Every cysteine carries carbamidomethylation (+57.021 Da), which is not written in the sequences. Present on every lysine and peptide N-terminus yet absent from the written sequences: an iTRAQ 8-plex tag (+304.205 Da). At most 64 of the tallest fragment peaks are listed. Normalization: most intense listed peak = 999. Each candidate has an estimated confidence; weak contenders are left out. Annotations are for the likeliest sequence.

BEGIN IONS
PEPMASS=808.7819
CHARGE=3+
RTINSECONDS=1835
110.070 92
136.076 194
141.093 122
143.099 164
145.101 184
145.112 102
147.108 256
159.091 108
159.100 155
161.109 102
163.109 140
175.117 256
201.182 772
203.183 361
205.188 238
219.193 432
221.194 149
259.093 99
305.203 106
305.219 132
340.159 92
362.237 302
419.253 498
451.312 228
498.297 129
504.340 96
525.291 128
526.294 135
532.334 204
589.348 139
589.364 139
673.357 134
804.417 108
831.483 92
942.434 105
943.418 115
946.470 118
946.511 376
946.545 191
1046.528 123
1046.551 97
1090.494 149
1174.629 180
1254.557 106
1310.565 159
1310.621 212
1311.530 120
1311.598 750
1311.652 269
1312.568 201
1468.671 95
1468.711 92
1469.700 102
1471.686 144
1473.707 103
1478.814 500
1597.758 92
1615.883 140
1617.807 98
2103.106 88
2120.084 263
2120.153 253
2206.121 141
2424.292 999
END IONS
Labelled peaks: imm W = 159.091 | b1 = 419.253 | y1 = 451.312 | a2 = 504.340 | b2 = 532.334 | b3 = 589.364 | b5 = 831.483 | b6 = 946.511 | y9 = 1478.814
Best candidate: NLGLEDWREELSVQK (prob. 0.90)
Modified residues: only the fixed ones
Elemental formula: C93[13C]14H174N28[15N]2O33
Calculated monoisotopic mass: 2423.3270 Da
Error: -1.3 ppm
Matched intensity: 17%
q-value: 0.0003
Source protein: Acetolactate synthase (Ahy_A08g041222, A0A445C208)
Position in protein: 430-444
Species: Arachis hypogaea
Observed mass: 2423.324 Da

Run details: Sample organism: Arachis hypogaea. The sample: run type: fraction series; material: shell; extract: high-pH reversed-phase peptide fraction; itraq channels: mixed treatment conditions. Protease for the digest: trypsin. Instrument for these spectra: TripleTOF 5600.